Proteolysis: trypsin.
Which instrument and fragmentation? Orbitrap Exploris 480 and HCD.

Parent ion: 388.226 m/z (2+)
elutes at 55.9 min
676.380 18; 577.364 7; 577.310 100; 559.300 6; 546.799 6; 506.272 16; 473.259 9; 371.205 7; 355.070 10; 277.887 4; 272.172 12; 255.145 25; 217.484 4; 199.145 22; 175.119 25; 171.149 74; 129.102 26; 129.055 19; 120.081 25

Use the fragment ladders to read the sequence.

Given a precursor m/z of 388.226 and a charge of 2+, the neutral mass equals 774.437 Da.

Beginning at water plus a proton (19.018), read the y ions from the C-terminus:
y1 175.119: +156.101 = R
y2 272.172: +97.053 = P
y4 506.272: +234.100 = a gap (could be A + Y, or F + S, or H + P, in either order)
y5 577.310: +71.038 = A
y6 676.380: +99.070 = V
The last y ion falls 99.06 short of MH+, which corresponds to V

These steps get as far as VVA{234.100}PR, leaving the gaps open.

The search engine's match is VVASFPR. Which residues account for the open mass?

Gap 234.100 -> SF (234.100)
The peptide's calculated mass is 774.439 Da.

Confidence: near certain, 99%
Ions assigned:
| m/z | ion |
|---|---|
| 120.081 | imm(F) |
| 171.149 | a2 |
| 175.119 | y1 |
| 199.145 | b2 |
| 255.145 | y2-NH3 |
| 272.172 | y2 |
| 506.272 | y4 |
| 559.300 | y5-H2O |
| 577.310 | y5 |
| 676.380 | y6 |